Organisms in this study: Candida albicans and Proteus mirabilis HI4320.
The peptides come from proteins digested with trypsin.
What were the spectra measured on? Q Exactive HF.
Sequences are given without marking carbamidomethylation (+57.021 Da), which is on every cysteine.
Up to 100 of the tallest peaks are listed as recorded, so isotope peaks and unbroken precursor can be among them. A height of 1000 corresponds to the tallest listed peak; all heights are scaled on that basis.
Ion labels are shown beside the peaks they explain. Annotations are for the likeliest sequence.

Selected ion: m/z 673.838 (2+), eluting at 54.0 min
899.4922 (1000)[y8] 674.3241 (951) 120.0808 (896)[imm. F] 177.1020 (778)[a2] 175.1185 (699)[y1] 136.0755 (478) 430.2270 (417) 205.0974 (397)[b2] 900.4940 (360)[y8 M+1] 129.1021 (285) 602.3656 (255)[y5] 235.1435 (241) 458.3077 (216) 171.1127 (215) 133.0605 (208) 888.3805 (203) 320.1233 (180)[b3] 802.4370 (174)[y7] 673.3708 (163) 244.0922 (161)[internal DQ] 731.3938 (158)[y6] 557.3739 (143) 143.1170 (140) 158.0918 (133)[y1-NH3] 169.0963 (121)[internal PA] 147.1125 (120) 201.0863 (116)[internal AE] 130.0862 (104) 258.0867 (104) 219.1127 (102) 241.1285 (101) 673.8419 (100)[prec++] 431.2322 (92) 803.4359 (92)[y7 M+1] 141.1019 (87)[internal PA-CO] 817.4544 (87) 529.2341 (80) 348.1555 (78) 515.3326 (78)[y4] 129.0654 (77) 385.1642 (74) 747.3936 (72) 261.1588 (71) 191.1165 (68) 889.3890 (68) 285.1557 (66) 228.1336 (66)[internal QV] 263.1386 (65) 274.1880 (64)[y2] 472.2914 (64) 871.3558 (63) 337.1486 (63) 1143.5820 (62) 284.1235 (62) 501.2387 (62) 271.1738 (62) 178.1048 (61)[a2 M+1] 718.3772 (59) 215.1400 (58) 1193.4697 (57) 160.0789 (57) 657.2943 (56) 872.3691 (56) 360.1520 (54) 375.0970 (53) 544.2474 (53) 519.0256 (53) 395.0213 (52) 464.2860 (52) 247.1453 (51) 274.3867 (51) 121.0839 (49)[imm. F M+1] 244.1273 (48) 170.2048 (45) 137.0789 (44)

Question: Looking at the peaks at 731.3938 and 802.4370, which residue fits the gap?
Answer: It works out to 71.0432, which fits alanine (A) (residue mass 71.0371).

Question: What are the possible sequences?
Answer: GFDQPAESIQVR
Confidence in the match: near certain

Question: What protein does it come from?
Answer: Chromosome partition protein (mukF, B4ET37, Proteus mirabilis), residues 62 to 73.

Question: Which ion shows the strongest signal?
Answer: m/z 899.4922 is identified as y8, representing the last 8 residues (PAESIQVR), charge 1+.

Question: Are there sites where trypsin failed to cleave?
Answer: None.